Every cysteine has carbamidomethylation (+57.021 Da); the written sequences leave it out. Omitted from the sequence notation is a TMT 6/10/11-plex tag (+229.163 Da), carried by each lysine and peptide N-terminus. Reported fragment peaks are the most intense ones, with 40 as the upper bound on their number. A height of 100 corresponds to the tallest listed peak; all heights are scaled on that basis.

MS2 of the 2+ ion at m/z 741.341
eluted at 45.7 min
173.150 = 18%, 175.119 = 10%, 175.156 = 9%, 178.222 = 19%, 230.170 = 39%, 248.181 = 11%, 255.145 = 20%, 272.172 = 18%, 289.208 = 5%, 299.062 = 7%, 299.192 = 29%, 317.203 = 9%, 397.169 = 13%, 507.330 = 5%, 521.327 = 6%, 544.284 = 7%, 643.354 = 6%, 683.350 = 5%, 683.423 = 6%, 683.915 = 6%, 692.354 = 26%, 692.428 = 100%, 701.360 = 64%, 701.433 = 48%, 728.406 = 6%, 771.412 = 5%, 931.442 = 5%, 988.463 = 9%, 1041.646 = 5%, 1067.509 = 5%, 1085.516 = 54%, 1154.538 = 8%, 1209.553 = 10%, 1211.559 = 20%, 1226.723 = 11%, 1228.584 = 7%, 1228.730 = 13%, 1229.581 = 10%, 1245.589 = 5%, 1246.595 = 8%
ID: S[Phospho]PGCQVASNPR
Estimated confidence: 99%
Modifications: phosphorylation on S1
Species: Mus musculus
Neutral mass: 1480.667 Da
Termini: one end was not made by the enzyme
Order not fixed by the main ion series: A7-N9
Fragment matches:
y1: 175.119
y2: 272.172
y5: 544.284
y6: 643.354
y7: 771.412
y8: 931.442
y9: 988.463
y10: 1085.516
b1: 397.169
y2-17: 255.145
y10-18: 1067.509
parent-98^2: 692.354
cleaved tag: 230.170

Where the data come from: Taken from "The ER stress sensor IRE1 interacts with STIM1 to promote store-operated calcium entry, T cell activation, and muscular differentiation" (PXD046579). Sample organism: Mus musculus. Digestion enzyme: trypsin. Spectra were acquired by HCD fragmentation; the instrument was Orbitrap Fusion Lumos.